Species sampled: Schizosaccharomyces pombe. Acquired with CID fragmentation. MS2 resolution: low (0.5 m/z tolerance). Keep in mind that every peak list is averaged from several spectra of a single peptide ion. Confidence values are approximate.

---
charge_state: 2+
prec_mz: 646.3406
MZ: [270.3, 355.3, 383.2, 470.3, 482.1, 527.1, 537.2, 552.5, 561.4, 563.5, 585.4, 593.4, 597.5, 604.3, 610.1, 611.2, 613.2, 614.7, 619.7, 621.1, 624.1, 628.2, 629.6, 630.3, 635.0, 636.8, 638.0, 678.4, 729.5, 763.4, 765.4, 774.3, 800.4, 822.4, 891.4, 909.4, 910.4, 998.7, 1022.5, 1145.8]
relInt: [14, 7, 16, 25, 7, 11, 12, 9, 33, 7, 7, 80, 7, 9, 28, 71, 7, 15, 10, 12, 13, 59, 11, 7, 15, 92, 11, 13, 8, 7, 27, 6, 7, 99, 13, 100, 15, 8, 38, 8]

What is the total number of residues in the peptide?
Residues: 13.

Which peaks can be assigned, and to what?
270.3 [b3], 355.3 [a4], 383.2 [b4 or y7^2], 470.3 [b5], 552.5 [y11-H2O^2], 561.4 [y11^2], 563.5 [y5], 678.4 [y6], 729.5 [b8], 765.4 [y7], 822.4 [y8], 891.4 [y9-H2O], 909.4 [y9], 910.4 [y9 13C], 1022.5 [y10]

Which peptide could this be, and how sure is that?
GLVLSGSDDSTIK
Est. probability: 99%

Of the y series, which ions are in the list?
y5, y6, y7, y8, y9, y10 and y11.

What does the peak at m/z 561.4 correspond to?
You are looking at y11^2 at m/z 561.4, which corresponds to the last 11 residues (VLSGSDDSTIK), charge 2+.

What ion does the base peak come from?
Identity of m/z 909.4: y9 - the last 9 residues (SGSDDSTIK), charge 1+.

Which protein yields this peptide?
F-box/WD repeat-containing protein pof1 (pof1, P87053), residues 405 to 417.